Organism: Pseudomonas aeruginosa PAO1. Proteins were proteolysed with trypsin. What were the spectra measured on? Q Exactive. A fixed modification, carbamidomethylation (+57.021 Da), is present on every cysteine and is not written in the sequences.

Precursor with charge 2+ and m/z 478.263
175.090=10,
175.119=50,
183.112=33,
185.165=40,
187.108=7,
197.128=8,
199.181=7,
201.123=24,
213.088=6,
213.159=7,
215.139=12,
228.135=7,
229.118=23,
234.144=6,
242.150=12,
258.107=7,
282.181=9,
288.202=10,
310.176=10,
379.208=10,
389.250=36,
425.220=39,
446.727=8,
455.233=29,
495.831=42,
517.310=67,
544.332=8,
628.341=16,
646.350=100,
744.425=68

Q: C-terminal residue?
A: R (arginine).

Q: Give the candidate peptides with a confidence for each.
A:
* [Gln->pyro-Glu]-QVVEQTIR (99%)

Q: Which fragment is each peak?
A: 646.350 y5, 517.310 y4, 175.119 y1, 389.250 y3, 183.112 a2, 201.123 int(VE-CO), 229.118 int(VE), 628.341 y5-H2O, 215.139 int(TI), 288.202 y2, 310.176 b3, 282.181 a3, 197.128 int(TI-H2O), 258.107 int(EQ)

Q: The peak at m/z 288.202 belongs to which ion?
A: The m/z 288.202 peak is y2, meaning the last 2 residues (IR), charge 1+.

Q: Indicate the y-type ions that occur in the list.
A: y1, y2, y3, y4 and y5.